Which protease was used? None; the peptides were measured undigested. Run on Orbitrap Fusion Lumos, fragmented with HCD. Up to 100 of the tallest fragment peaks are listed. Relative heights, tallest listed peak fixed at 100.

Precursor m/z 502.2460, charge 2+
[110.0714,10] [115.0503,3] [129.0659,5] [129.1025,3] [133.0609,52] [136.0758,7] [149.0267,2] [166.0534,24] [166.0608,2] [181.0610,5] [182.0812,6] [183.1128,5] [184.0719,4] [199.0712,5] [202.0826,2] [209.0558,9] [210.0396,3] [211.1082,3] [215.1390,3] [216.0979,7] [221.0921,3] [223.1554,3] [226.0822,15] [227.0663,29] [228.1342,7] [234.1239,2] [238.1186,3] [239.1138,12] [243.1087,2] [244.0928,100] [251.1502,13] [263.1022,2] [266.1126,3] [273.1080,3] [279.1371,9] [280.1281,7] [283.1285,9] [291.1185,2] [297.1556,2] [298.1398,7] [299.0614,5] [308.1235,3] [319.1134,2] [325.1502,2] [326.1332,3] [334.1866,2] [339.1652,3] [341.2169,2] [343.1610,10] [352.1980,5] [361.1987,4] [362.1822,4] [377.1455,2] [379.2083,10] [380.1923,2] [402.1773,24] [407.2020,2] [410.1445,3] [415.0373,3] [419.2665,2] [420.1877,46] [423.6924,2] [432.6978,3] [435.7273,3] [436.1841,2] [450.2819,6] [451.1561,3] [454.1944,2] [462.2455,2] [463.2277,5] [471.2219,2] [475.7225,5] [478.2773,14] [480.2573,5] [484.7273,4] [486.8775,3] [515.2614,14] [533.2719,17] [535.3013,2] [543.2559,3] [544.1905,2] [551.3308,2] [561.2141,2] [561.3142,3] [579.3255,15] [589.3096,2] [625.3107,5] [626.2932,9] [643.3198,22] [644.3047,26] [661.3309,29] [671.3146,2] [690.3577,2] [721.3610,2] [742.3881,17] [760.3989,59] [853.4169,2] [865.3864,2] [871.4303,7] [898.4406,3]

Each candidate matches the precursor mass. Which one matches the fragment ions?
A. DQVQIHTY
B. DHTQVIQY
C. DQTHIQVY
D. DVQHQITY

Choice A, DQVQIHTY.

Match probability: 99%
Ions assigned: 244.0928 (b2); 760.3989 (y6); 420.1877 (y3); 661.3309 (y5); 227.0663 (b2-NH3); 644.3047 (y5-NH3); 402.1773 (y3-H2O); 643.3198 (y5-H2O); 533.2719 (y4); 742.3881 (y6-H2O); 226.0822 (b2-H2O); 478.2773 (internal VQIH); 515.2614 (y4-H2O); 251.1502 (internal IH); 239.1138 (internal HT); 110.0714 (Imm-H); 379.2083 (internal QIH); 343.1610 (b3); 283.1285 (y2); 136.0758 (Imm-Y); 216.0979 (a2); 228.1342 (internal QV); 871.4303 (y7-NH3); 182.0812 (y1); 352.1980 (internal IHT); 480.2573 (internal QIHT); 435.7273 (y7-H2O++); 326.1332 (b3-NH3); 223.1554 (internal IH-CO); 471.2219 (b4); 341.2169 (internal VQI); 454.1944 (b4-NH3); 325.1502 (b3-H2O); 721.3610 (b6); 334.1866 (internal IHT-H2O)